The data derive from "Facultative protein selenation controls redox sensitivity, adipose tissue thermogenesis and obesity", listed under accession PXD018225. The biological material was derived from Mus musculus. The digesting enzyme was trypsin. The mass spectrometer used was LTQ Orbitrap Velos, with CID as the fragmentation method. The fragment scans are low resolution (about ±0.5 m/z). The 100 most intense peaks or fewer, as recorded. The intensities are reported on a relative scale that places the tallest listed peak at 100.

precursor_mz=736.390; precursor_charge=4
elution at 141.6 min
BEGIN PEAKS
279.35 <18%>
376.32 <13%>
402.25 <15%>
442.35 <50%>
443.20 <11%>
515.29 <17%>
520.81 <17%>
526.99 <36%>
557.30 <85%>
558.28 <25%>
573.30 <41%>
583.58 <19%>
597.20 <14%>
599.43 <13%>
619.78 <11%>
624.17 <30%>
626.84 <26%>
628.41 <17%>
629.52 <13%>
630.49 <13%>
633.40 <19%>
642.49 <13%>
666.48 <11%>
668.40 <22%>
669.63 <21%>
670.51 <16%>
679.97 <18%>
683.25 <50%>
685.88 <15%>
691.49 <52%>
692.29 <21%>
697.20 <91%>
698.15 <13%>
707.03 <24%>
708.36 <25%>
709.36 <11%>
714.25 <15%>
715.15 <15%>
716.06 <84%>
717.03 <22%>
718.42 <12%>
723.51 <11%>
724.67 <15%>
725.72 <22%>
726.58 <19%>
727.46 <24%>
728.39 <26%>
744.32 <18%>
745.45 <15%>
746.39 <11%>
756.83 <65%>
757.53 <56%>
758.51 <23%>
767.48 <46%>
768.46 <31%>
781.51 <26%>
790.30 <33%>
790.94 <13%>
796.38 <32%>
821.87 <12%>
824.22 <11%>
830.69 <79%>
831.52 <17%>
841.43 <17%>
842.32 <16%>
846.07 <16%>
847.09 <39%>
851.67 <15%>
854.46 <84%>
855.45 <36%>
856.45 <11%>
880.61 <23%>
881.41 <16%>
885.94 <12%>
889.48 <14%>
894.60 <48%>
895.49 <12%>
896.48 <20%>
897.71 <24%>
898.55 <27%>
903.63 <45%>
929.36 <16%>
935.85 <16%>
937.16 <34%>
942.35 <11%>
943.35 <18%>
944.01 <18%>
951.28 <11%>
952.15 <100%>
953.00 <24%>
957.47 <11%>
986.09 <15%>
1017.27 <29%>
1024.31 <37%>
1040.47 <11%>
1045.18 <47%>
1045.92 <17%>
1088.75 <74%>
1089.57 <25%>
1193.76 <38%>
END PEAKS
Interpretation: (tmt)-IVPEGEWDQFMESLREPLPATLR [99%]
PTMs: a TMT 6/10/11-plex tag on the N-terminus
Chemical formula: C130[13C]4H209N32[15N]O39S
Intensity explained: 44%
Cleavages seen: 14 of 22
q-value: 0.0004
Protein: RNA cytosine C(5)-methyltransferase NSUN2 (Nsun2, Q1HFZ0)
Protein's organism: Mus musculus
Precursor neutral mass: 2941.531 Da
Peak labels: 557.30 y5 | 767.48 y7 | 896.48 y8 | 526.99 y9(2+) | 626.84 y11(2+) | 691.49 y12(2+) | 756.83 y13(2+) | 830.69 y14(2+) | 894.60 y15(2+) | 952.15 y16(2+) | 1045.18 y17(2+) | 697.20 y17(3+) | 442.35 b2 | 668.40 b4 | 854.46 b6 | 1040.47 b7 | 781.51 b11(2+) | 846.07 b12(2+) | 889.48 b13(2+) | 1024.31 b15(2+) | 1088.75 b16(2+) | 1193.76 b18(2+) | 937.16 b14-18(2+) | 443.20 b2 iso1 | 558.28 y5 iso1 | 855.45 b6 iso1